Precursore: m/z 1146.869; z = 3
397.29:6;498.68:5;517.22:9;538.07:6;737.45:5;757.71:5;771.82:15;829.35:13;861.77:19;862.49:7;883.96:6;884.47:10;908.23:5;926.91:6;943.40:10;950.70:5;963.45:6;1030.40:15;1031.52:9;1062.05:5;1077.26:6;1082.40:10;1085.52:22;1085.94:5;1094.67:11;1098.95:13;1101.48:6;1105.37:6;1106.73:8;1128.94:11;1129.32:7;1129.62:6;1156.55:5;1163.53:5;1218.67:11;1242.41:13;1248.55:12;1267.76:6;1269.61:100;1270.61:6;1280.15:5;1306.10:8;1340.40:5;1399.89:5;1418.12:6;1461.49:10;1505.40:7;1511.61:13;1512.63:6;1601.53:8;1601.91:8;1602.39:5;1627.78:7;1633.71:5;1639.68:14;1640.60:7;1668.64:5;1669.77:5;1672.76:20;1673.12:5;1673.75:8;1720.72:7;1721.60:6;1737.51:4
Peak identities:
y(5)+: 517.22
y(9)+: 829.35
y(11)+: 943.40
y(12)+: 1030.40
y(13)+: 1101.48
y(15)+: 1269.61
y(19)+: 1511.61
y(22)++: 883.96
y(26)++: 1098.95
y(27)++: 1156.55
b(4)+: 397.29
b(9)+: 862.49
b(17)+: 1672.76
b(24)++: 1085.52
b(28)++: 1248.55
b(30)++: 1306.10
b(33)++: 1418.12
b(34)++: 1461.49
y(30)-H2O++: 1280.15
y(12)+ iso1: 1031.52
y(15)+ iso1: 1270.61
Suggested sequence: LLGLAGEHAPPADEDDAPSAGGGAPAASGGPAGSPSDAK, probability 90%
PTMs: none
Monoisotopic mass: 3437.5971 Da
Share of listed intensity explained: 49%
Backbone bonds with an ion: 13 of 38
Species: Prymnesium parvum
Residues whose order the peaks leave open: L1-L4, A5-A9, P10-A12, E14-A17, P18-A20, G21-A24, P25-A26, P31-G33, P35-K39

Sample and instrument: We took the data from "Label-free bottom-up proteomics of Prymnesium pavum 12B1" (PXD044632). Organism: Prymnesium parvum. Experimental condition: strain: 12B1; material: lyophilized cell pellet; extract: tryptic peptides (urea/SDS lysate). Protein cleavage by trypsin. Fragment spectra were generated by CID and measured on Orbitrap Fusion. Low-resolution MS/MS; allow 0.5 m/z on fragment masses.